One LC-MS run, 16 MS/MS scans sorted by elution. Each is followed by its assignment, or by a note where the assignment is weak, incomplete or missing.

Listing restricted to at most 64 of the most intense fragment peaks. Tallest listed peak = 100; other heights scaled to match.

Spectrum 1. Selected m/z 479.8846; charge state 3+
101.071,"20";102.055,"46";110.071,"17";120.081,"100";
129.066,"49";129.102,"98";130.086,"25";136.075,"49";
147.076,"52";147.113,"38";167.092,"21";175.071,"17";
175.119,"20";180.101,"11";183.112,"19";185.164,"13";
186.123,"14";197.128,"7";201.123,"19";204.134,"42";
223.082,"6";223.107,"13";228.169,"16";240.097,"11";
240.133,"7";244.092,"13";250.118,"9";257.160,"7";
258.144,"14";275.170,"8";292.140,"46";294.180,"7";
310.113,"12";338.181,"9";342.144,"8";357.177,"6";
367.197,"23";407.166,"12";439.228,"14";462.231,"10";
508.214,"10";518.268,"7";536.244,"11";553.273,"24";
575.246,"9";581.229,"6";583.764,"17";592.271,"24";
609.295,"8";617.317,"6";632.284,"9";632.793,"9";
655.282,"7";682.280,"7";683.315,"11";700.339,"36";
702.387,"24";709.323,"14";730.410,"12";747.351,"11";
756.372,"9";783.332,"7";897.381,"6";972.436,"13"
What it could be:
- SSPH[Carbamidomethyl]DTFQNYGK, 0.75
Fragment matches:
y1+	147.113
y2+	204.134
y3+	367.197
y5+	609.295
y6+	756.372
y8+	972.436
y9++	583.764
y10++	632.284
b2+	175.071
b5+	581.229
b6+	682.280
y1-H2O+	129.102
y1-NH3+	130.086
y2-H2O+	186.123
y5-NH3+	592.271
y9-NH3++	575.246
a2+	147.076
int(PH[Carbamidomethyl]D)	407.166
int(PH[Carbamidomethyl]DT)	508.214
int(PH[Carbamidomethyl]DTF)	655.282
imm(Q)	101.071
imm(H)	110.071
imm(F)	120.081
imm(Y)	136.075

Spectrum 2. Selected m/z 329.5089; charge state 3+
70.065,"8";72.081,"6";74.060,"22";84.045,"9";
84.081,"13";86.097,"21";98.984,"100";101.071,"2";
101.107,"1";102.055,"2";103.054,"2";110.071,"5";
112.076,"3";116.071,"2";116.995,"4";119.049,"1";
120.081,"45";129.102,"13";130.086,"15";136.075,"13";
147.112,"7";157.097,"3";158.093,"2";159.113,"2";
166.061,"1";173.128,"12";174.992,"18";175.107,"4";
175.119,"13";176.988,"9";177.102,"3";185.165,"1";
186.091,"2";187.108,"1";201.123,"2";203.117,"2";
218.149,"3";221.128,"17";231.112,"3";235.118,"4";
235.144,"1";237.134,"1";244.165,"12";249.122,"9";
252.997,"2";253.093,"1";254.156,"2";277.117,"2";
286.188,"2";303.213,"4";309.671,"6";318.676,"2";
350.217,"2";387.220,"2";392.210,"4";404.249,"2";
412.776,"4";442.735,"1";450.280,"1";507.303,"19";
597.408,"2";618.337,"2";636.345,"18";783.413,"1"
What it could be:
- TTFEGFKR isolated at M+1, 0.99
Fragment matches:
y1+	175.119
y2+	303.213
y3+	450.280
y4+	507.303
y4++	254.156
y5+	636.345
y5++	318.676
y6+	783.413
y6++	392.210
y7++	442.735
y1-NH3+	158.093
y2-NH3+	286.188
y5-H2O+	618.337
y5-H2O++	309.671
a1+	74.060
a2+	175.107
imm(E-H2O)	84.045
imm(K-NH3)	84.081
imm(K)	101.107
imm(E)	102.055
imm(F)	120.081

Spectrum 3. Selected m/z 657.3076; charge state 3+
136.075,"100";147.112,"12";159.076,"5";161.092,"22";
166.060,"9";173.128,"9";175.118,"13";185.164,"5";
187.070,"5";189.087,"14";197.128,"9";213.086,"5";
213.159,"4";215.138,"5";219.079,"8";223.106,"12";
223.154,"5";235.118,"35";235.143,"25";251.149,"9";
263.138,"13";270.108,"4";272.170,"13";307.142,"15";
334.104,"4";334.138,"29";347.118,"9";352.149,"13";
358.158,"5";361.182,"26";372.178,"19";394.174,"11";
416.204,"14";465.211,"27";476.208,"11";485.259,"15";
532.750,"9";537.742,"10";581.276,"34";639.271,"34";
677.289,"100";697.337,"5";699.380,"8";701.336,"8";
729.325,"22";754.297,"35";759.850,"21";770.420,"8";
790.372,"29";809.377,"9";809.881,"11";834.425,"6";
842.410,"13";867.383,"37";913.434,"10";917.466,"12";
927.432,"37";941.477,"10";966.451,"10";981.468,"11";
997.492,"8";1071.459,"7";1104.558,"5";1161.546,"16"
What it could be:
- TSYVIEDPHHIPDASC[Carbamidomethyl]K isolated at M+1, 0.99
Fragment matches:
y1+	147.112
y2+	307.142
y3+	394.174
y4+	465.211
y6+	677.289
y7+	790.372
y8+	927.432
y9++	532.750
y10+	1161.546
y10++	581.276
y13++	759.850
y14++	809.377
b2+	189.087
b3+	352.149
b3-H2O+	334.138
a2+	161.092
int(AS)	159.076
int(VI-CO)	185.164
int(DA)	187.070
int(DP)	213.086
int(VI)	213.159
int(HI-CO)	223.154
int(PH)	235.118
int(YV-CO)	235.143
int(HI)	251.149
int(YV)	263.138
int(IED)	358.158
int(PHH)	372.178
int(PHHI)	485.259
int(PHHIPD)	697.337
imm(Y)	136.075
y14++ 13C	809.881

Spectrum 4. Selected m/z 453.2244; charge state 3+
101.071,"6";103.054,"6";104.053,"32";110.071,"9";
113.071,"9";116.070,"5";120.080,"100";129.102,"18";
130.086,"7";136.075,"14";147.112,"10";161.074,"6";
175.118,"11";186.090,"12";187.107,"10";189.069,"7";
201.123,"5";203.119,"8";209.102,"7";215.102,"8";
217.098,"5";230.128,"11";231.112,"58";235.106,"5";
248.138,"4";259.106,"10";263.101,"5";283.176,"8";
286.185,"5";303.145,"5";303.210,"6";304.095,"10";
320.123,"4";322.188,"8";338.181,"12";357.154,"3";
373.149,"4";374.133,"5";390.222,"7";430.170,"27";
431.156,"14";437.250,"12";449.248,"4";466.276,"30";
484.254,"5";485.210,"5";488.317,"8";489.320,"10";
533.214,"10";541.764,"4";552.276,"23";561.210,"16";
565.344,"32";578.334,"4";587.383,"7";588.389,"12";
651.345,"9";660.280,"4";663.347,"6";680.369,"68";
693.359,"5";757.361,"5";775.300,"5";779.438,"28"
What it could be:
- QFN[Deamidated]GMVDVYRK, 0.98
Fragment matches:
y1+	147.112
y2+	303.210
y3+	466.276
y4+	565.344
y4++	283.176
y5+	680.369
y6+	779.438
y6++	390.222
y8++	484.254
y9++	541.764
y1-H2O+	129.102
y1-NH3+	130.086
y2-NH3+	286.185
y3-NH3+	449.248
y5-NH3+	663.347
b2-NH3+	259.106
b3-H2O+	373.149
b3-NH3+	374.133
b4-H2O+	430.170
b4-NH3+	431.156
b5-H2O+	561.210
b6-H2O+	660.280
b7-H2O+	775.300
a1+	101.071
a2+	248.138
int(GM-CO)	161.074
int(VD-CO)	187.107
int(GM)	189.069
int(VD)	215.102
int(FN[Deamidated]-CO)	235.106
int(FN[Deamidated])	263.101
int(N[Deamidated]GM)	304.095
int(FN[Deamidated]G)	320.123
imm(M)	104.053
imm(F)	120.080
imm(Y)	136.075

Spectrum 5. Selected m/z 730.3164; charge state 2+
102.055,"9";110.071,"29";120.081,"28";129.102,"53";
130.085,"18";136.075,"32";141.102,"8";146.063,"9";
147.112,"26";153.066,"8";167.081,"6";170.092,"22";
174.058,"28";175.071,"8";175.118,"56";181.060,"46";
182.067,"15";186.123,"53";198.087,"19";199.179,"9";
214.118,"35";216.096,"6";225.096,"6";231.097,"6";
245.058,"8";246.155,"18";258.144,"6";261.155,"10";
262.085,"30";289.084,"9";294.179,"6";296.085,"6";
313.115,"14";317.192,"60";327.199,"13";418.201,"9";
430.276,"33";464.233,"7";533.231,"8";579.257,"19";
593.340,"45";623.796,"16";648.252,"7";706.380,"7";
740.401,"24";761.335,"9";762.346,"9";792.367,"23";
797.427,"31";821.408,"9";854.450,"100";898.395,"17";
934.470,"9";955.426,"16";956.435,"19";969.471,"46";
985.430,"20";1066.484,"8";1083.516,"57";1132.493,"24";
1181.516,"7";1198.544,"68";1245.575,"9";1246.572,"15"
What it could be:
- NM[Oxidation]DNN[Deamidated]GGFYIAAR, 0.99
Fragment matches:
y1+	175.118
y2+	246.155
y3+	317.192
y4+	430.276
y5+	593.340
y6+	740.401
y7+	797.427
y8+	854.450
y9+	969.471
y10+	1083.516
y11+	1198.544
b2+	262.085
y10-NH3+	1066.484
y11-NH3+	1181.516
b2-CH4SO+	198.087
b2-NH3+	245.058
b3-CH4SO+	313.115
imm(F)	120.081
imm(Y)	136.075

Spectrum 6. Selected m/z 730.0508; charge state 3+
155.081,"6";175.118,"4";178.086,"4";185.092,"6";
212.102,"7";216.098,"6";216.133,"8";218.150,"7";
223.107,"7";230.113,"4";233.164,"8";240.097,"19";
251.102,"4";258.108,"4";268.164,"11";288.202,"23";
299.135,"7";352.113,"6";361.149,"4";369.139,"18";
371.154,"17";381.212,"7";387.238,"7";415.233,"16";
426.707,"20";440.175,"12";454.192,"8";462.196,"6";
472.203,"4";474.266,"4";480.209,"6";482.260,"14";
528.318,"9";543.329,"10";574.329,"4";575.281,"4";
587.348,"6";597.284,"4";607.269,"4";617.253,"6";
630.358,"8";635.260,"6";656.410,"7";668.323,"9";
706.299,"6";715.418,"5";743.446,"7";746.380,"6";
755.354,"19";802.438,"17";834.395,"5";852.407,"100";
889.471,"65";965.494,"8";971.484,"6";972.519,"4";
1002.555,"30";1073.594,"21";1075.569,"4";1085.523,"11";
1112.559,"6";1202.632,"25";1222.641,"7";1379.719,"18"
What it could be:
- YSQTLSKPGLFIPSADTYAK isolated at M+1, 0.99
Fragment matches:
y2+	218.150
y3+	381.212
y4+	482.260
y5+	597.284
y6+	668.323
y7+	755.354
y8+	852.407
y8++	426.707
y9+	965.494
y10+	1112.559
y13+	1379.719
b2+	251.102
b4+	480.209
b10+	1075.569
b11+	1222.641
y8-H2O+	834.395
b3-H2O+	361.149
b4-H2O+	462.196
b5-H2O+	575.281
a2+	223.107
int(PGL)	268.164
int(PSAD)	371.154
int(PGLF)	415.233
int(PSADT)	472.203
int(PGLFI)	528.318
int(PSADTY)	635.260

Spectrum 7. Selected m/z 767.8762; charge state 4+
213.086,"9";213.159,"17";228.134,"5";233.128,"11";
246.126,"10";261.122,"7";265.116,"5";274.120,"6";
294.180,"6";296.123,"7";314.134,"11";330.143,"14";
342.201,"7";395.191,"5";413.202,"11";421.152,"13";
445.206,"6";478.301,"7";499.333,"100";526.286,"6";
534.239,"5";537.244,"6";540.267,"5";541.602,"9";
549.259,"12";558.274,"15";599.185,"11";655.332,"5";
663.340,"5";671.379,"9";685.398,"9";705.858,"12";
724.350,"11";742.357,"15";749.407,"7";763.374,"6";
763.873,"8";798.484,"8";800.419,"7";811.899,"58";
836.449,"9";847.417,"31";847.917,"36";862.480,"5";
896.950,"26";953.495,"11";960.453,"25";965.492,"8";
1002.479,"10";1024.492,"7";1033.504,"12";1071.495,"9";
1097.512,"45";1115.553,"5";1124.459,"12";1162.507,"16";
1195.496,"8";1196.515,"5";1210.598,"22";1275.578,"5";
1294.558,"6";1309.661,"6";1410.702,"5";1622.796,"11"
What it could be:
- VIETDPSPYC[Carbamidomethyl]IVAPDTVIHC[Carbamidomethyl]EGDPVKR isolated at M+1, 0.99
Fragment matches:
y4+	499.333
y6+	671.379
y7+	800.419
y8+	960.453
y9+	1097.512
y9++	549.259
y10+	1210.598
y11+	1309.661
y12+	1410.702
y12++	705.858
y13++	763.374
y14+	1622.796
y14++	811.899
y14+++	541.602
y15++	847.417
y16++	896.950
y17++	953.495
y18++	1033.504
b2+	213.159
b3+	342.201
b5+	558.274
b6+	655.332
b7+	742.357
b9+	1002.479
b10+	1162.507
b11+	1275.578
y18-H2O++	1024.492
b5-H2O+	540.267
b7-H2O+	724.350
int(DP)	213.086
int(PY-CO)	233.128
int(C[Carbamidomethyl]I-CO)	246.126
int(PY)	261.122
int(C[Carbamidomethyl]I)	274.120
int(TDP-H2O)	296.123
int(TDP)	314.134
int(PDTV)	413.202
int(PYC[Carbamidomethyl])	421.152
int(PSPY)	445.206
int(PDTVI)	526.286
int(PYC[Carbamidomethyl]I)	534.239
int(PDTVIH)	663.340
y13++ 13C	763.873
y15++ 13C	847.917

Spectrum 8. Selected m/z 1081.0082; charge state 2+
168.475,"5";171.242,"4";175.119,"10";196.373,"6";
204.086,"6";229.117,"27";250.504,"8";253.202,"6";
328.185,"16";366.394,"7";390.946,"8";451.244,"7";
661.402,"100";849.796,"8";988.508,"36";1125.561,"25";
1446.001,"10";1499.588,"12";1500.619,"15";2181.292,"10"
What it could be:
- VEVVC[Carbamidomethyl]EGFDHPDDPYILR isolated at M+1, 0.90
Fragment matches:
y1+	175.119
y5+	661.402
y8+	988.508
y9+	1125.561
b2+	229.117
b3+	328.185
b13+	1499.588

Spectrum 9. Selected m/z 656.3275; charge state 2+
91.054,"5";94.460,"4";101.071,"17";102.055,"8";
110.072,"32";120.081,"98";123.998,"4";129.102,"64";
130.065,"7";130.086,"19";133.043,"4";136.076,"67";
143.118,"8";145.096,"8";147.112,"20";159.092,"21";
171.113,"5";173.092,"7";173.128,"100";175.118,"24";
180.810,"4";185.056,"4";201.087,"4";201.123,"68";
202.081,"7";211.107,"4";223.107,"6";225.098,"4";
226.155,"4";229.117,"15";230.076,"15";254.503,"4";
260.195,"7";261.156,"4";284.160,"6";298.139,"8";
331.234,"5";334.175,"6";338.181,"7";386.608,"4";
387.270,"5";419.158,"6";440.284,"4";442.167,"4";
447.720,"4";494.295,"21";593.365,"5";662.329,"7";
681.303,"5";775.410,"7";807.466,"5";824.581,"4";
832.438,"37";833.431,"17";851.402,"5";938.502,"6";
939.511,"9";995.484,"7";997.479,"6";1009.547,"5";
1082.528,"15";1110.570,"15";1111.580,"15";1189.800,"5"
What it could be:
- DLSYGLC[Carbamidomethyl]DVIR isolated at M+1, 0.99
Fragment matches:
y1+	175.118
y3+	387.270
y5+	662.329
y6+	775.410
y7+	832.438
y8+	995.484
y9+	1082.528
b2+	229.117
b2-H2O+	211.107
b3-H2O+	298.139
a2+	201.123
int(YGL)	334.175
imm(C(cam))	133.043
imm(Y)	136.076

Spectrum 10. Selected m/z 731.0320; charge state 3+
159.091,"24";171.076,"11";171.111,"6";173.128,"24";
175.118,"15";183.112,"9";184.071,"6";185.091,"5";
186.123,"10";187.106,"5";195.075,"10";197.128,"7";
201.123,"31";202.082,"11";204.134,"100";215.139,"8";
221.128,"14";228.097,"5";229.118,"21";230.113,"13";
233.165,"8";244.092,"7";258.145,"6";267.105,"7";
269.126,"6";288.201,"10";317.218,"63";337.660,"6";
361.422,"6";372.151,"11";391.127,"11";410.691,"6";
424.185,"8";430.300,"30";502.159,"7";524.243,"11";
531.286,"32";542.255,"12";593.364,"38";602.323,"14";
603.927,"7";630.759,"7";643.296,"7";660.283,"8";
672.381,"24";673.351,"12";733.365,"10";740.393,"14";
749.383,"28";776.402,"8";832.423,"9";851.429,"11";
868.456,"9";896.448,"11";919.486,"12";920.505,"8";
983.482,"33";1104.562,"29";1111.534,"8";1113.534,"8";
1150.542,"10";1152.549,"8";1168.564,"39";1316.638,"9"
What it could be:
- GGSTSGLLTTYGQDQMYLLGK isolated at M+1, 0.90
Fragment matches:
y2+	204.134
y3+	317.218
y4+	430.300
y5+	593.364
b3+	202.082
b8+	673.351
y2-H2O+	186.123
y2-NH3+	187.106
b3-H2O+	184.071
b5-H2O+	372.151
b7-H2O+	542.255
int(SGL)	258.145

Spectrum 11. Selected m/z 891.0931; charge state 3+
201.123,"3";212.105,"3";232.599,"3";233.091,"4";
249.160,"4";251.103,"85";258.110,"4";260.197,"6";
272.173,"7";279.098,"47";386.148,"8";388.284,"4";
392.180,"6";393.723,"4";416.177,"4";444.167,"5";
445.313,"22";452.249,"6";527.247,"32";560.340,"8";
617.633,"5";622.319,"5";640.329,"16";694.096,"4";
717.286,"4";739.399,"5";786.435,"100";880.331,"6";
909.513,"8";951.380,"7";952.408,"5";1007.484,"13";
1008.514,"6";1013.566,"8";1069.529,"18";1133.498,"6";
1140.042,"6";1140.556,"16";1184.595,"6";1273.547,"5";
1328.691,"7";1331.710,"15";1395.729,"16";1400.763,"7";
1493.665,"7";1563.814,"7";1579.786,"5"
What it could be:
- DYLTDFSEHYASLDNLPEDGKLK isolated at M+1, 0.90
Fragment matches:
y2+	260.197
y4+	445.313
y5+	560.340
y7+	786.435
y7++	393.723
y9+	1013.566
y20++	1140.042
b2+	279.098
b3+	392.180
a2+	251.103
int(SL)	201.123
int(PEDGK)	527.247
int(PEDGKL)	640.329

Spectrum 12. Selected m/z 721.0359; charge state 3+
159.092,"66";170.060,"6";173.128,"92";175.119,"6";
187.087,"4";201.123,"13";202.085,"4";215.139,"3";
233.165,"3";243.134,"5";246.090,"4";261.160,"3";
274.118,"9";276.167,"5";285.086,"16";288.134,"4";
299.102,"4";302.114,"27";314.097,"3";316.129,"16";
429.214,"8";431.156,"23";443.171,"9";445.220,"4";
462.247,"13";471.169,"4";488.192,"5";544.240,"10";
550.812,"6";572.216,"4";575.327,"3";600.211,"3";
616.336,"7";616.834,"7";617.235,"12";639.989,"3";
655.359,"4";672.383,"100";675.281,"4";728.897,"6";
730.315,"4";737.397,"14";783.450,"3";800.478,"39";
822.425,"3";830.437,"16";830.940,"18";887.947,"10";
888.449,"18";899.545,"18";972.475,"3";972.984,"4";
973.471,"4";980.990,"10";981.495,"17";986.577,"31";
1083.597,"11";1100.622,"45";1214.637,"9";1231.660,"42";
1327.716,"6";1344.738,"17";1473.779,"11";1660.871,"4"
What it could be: no confident match

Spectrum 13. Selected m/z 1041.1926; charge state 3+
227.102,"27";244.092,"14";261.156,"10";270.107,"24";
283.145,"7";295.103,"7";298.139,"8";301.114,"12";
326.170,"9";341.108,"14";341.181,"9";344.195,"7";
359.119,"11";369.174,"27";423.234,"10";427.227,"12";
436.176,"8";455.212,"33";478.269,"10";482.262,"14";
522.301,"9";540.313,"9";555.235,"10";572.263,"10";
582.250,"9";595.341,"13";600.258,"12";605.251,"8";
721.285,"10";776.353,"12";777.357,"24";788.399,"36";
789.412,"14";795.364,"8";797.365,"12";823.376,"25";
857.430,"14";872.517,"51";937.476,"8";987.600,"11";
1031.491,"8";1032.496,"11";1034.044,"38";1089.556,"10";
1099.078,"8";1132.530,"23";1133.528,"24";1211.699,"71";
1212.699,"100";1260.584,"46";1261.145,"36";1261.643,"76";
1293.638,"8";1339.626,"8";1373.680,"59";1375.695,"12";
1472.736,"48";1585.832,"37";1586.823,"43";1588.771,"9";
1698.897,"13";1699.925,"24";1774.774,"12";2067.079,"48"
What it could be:
- GEGDQLPDIEPGDVIIVLQTQDHEVFTR isolated at M+1, 0.99
Fragment matches:
y3+	423.234
y4+	522.301
y5++	326.170
y6+	788.399
y8+	1031.491
y9+	1132.530
y10+	1260.584
y11+	1373.680
y12+	1472.736
y13+	1585.832
y14+	1698.897
y18+	2067.079
y18++	1034.044
y22++	1261.145
b3+	244.092
b4+	359.119
b6+	600.258
y19-H2O++	1089.556
b4-H2O+	341.108
b6-H2O+	582.250
a6+	572.263
int(PGD)	270.107
int(GDQ)	301.114
int(PGDV)	369.174
int(PDIE)	455.212
int(PGDVI)	482.262
int(PGDVII)	595.341
y8+ 13C	1032.496
y9+ 13C	1133.528
y22++ 13C	1261.643
y13+ 13C	1586.823

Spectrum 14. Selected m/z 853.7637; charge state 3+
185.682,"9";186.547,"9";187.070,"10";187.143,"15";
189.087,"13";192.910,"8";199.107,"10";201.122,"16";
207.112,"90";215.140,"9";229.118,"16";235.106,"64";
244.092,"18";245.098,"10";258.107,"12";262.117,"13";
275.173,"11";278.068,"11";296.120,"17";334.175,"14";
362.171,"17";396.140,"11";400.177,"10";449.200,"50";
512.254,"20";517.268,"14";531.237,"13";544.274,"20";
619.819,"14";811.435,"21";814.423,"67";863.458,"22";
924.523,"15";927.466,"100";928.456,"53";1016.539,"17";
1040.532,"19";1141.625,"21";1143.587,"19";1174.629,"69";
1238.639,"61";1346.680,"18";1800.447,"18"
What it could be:
- SFVDILSTDQVDPTISNTIM[Oxidation]AFK isolated at M+1, 0.90
Fragment matches:
y4+	512.254
y8+	927.466
y9+	1040.532
y11+	1238.639
y11++	619.819
b2+	235.106
b3+	334.175
b4+	449.200
b8+	863.458
b5-H2O+	544.274
a2+	207.112
int(TI-CO)	187.143
int(ST)	189.087
int(PT)	199.107
int(LS)	201.122
int(TI)	215.140
int(DI)	229.118
int(DQ)	244.092
int(FVD)	362.171

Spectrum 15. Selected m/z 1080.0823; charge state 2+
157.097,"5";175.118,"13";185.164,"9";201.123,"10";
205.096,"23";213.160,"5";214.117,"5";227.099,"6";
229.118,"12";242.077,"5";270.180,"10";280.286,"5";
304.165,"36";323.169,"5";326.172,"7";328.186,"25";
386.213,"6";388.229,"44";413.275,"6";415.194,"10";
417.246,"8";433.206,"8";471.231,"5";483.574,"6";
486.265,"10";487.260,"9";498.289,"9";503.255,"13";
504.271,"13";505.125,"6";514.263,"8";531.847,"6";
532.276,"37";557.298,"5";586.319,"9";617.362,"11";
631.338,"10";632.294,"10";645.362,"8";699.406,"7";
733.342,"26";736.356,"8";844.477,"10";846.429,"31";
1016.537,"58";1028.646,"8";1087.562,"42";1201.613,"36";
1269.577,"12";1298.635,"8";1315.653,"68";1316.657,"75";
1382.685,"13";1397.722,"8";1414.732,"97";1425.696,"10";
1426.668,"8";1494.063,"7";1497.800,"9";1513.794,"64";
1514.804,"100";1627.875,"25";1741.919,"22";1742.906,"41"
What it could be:
- SLNVTIDMRRTIVNEIER, 0.55
Fragment matches:
y1+	175.118
y2+	304.165
y3+	417.246
b2+	201.123
b15+	1742.906
y12-H2O+	1513.794
y13-NH3+	1627.875
y12-H2O+ 13C	1514.804

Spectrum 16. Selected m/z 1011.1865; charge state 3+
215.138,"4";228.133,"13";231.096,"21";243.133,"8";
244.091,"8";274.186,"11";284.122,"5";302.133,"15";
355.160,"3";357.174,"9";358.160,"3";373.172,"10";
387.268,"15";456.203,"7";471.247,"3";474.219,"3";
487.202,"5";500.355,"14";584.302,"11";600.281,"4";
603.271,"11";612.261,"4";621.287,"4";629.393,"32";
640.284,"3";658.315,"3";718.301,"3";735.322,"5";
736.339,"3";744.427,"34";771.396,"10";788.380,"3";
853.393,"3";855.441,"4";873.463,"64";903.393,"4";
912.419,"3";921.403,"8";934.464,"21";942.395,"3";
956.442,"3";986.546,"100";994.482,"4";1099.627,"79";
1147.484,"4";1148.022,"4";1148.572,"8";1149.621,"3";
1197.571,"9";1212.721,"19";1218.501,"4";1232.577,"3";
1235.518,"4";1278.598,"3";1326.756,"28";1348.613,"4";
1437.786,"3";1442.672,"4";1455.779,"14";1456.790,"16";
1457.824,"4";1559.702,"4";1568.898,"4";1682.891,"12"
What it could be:
- TEAATFNWQDALNLENLLLEDEILVR isolated at M+1, 0.95
Fragment matches:
y2+	274.186
y3+	387.268
y4+	500.355
y5+	629.393
y6+	744.427
y7+	873.463
y8+	986.546
y9+	1099.627
y10+	1212.721
y11+	1326.756
y12+	1455.779
y13+	1568.898
b2+	231.096
b3+	302.133
b4+	373.172
b5+	474.219
b6+	621.287
b7+	735.322
b8+	921.403
b11+	1235.518
b12+	1348.613
y7-H2O+	855.441
y12-H2O+	1437.786
b3-H2O+	284.122
b4-H2O+	355.160
b5-H2O+	456.203
b6-H2O+	603.271
b7-NH3+	718.301
b8-H2O+	903.393
b10-NH3+	1147.484
b11-NH3+	1218.501
int(LE-CO)	215.138
int(LN)	228.133
int(LE)	243.133
int(QD)	244.091
int(NLE)	357.174
int(LED)	358.160
int(LEDE)	487.202
y12+ 13C	1456.790

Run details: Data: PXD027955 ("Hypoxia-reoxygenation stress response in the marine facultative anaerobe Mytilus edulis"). The sample analysed here came from Mytilus edulis. Conditions of this sample: material: digestive gland mitochondria; extract: phosphoprotein enrichment; treatment: hypoxia-reoxygenation (10 min anoxia, 15 min reoxygenation). Enzyme used for proteolysis: trypsin. Mass spectrometer: Q Exactive.